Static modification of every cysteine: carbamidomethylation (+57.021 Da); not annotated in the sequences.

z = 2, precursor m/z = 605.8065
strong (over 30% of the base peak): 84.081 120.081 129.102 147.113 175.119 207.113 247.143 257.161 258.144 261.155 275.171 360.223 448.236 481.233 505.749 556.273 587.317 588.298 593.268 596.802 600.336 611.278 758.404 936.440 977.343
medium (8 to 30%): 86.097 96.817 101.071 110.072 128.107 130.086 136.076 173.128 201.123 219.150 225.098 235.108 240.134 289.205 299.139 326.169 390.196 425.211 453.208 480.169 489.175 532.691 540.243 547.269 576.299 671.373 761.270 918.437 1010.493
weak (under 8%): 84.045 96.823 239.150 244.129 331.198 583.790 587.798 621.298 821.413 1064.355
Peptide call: VTDHSAPLDQK, 99%
Elemental formula: C51H83N15O19
Calculated monoisotopic mass: 1209.5990 Da
Precursor error: -0.4 ppm
Share of listed intensity explained: 57%
Bond coverage: 9 of 10
Precursor neutral mass: 1209.598 Da
Peak annotations:
| m/z | ion |
|---|---|
| 84.045 | immonium Q-NH3 |
| 84.081 | immonium K-NH3 |
| 86.097 | immonium L/I |
| 101.071 | immonium Q |
| 110.072 | immonium H |
| 129.102 | y1-H2O |
| 130.086 | y1-NH3 |
| 147.113 | y1 |
| 173.128 | a2 |
| 201.123 | b2 |
| 225.098 | internal-HS |
| 257.161 | y2-H2O |
| 258.144 | y2-NH3 |
| 275.171 | y2 |
| 326.169 | internal-PLD |
| 390.196 | y3 |
| 425.211 | a4 |
| 448.236 | y8(2+) |
| 453.208 | b4 |
| 505.749 | y9(2+) |
| 540.243 | b5 |
| 547.269 | y10-H2O(2+) |
| 556.273 | y10(2+) |
| 593.268 | b6-H2O |
| 596.802 | precursor-H2O(2+) |
| 600.336 | y5 |
| 611.278 | b6 |
| 671.373 | y6 |
| 758.404 | y7 |
| 821.413 | b8 |
| 918.437 | b9-H2O |
| 936.440 | b9 |
| 1010.493 | y9 |

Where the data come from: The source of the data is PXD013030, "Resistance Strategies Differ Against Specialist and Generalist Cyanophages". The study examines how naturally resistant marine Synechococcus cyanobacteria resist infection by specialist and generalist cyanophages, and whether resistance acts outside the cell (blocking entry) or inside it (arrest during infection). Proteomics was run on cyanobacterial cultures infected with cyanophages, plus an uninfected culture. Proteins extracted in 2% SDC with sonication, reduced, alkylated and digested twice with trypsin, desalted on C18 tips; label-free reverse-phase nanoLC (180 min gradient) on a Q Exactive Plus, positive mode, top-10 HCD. Protease used: trypsin. The spectra were recorded with HCD fragmentation.